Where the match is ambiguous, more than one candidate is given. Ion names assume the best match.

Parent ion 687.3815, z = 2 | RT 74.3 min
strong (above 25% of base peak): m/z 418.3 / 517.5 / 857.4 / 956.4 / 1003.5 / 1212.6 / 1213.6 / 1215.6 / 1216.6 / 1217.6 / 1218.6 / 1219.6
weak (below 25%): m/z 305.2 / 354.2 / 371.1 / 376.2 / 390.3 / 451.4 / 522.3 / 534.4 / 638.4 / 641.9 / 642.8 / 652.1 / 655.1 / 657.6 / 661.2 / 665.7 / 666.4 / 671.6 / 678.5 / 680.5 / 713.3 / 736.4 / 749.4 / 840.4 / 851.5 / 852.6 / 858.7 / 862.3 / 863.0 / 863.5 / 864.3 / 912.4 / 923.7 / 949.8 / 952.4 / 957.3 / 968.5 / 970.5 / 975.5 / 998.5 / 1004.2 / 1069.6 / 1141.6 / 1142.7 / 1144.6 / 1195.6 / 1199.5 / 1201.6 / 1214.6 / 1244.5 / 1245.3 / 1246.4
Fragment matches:
ion	m/z
y3-NH3+	354.2
y3+	371.1
a1+	390.3
b1+	418.3
b2+	517.5
y4+	534.4
parent-H2O++	678.5
b3+	680.5
b4+	840.4
y6+	857.4
y7+	956.4
y7+ isotope	957.3
a5+	975.5
b5+	1003.5
b7+	1199.5
Top hit: (+304.21)-LVYC(+57.02)YPVR
ID confidence: 0.98
PTMs: a TMTpro tag on the N-terminus and carbamidomethylation on C4 | Protein match: mRNA (2'-O-methyladenosine-N(6)-)-methyltransferase (Pcif1, P59114) | Neutral mass: 1372.748 Da

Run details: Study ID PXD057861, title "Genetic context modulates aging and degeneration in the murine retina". The specimen is from Mus musculus. Recorded for this sample: material: retina; mixed conditions: nine mouse strains at 4, 12 and 18 months, both sexes, plus pooled carrier channel. Digest: trypsin. Instrument: Orbitrap Eclipse (fragmentation by CID). MS2 resolution: low (0.5 m/z tolerance).